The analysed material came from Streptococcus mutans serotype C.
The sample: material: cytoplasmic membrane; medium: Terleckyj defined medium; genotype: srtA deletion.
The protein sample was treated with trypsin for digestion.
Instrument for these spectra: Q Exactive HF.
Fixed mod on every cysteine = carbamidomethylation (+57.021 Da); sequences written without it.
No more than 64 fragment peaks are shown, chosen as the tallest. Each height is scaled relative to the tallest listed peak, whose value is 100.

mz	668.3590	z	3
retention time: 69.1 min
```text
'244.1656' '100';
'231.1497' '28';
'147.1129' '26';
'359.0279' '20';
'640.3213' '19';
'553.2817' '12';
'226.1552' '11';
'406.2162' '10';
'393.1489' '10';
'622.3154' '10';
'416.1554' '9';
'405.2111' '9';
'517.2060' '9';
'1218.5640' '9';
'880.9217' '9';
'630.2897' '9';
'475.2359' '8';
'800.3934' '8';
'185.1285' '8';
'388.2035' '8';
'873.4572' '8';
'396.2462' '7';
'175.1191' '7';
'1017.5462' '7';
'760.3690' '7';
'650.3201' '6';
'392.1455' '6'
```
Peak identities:
y1	147.1129
y2	244.1656
y6	760.3690
y7	873.4572
b2	185.1285
b10	1017.5462
y2-H2O	226.1552
HYD internal	416.1554
THYD internal	517.2060
Likeliest peptide: IATQKGDVFGILTHYDPK
Posterior probability: 0.90
PTMs: none
Precursor error: +1.4 ppm
From protein: Cell shape-determining protein MreC (mreC, A0AAX1K1D3)
Location: 183-200
Taxon: Streptococcus mutans
Precursor neutral mass: 2002.055 Da
Residues whose order the peaks leave open: I1-A2, T3-G10, T13-D16